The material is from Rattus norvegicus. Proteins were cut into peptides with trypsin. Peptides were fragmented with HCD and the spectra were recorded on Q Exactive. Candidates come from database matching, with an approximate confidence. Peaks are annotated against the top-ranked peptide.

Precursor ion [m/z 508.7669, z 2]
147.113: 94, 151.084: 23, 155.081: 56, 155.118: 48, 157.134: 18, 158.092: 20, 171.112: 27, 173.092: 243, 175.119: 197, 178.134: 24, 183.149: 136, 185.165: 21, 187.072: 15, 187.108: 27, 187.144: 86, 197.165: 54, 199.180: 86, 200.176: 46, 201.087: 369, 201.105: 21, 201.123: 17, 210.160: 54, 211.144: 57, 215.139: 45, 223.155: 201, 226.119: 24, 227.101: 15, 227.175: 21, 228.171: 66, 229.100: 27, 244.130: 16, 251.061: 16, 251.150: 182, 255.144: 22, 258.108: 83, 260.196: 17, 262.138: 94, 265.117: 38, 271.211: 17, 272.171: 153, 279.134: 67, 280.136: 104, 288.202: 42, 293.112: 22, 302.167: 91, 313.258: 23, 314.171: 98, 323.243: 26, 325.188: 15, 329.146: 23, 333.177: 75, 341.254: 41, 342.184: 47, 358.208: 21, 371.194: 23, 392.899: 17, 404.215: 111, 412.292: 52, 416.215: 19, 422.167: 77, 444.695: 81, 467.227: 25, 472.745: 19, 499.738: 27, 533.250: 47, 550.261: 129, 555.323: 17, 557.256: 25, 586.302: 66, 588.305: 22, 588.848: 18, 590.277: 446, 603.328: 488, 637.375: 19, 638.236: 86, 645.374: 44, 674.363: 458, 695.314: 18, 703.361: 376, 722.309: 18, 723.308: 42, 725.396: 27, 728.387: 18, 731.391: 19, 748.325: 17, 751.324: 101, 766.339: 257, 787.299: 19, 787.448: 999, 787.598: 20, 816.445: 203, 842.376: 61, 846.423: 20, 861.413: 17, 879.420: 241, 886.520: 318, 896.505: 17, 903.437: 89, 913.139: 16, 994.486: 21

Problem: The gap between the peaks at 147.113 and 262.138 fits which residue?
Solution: Observed 115.025, residue mass 115.027, matched to aspartate (D).

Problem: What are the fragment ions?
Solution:
y1 +K 147.113
y2 +D 262.138
y3 +A 333.177
y4 +A 404.215
y6 +GE 590.277
y7 +L 703.361
y8 +I 816.445
b2 +AE 201.087
b3 +I 314.171
y2-H2O 244.130
a2 173.092
GEA internal 258.108
GEAA internal 329.146
LGEA internal 371.194

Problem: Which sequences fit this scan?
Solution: AEILGEAADK (prob. 99%)

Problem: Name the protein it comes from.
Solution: Chromodomain-helicase-DNA-binding protein 6 (Chd6, D3ZA12), residues 1240 to 1249.

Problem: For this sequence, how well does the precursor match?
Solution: The error is +0.6 ppm, given a calculated m/z of 508.7666.

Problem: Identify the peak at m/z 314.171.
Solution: That's b3 at m/z 314.171, in other words the first 3 residues (AEI), charge 1+.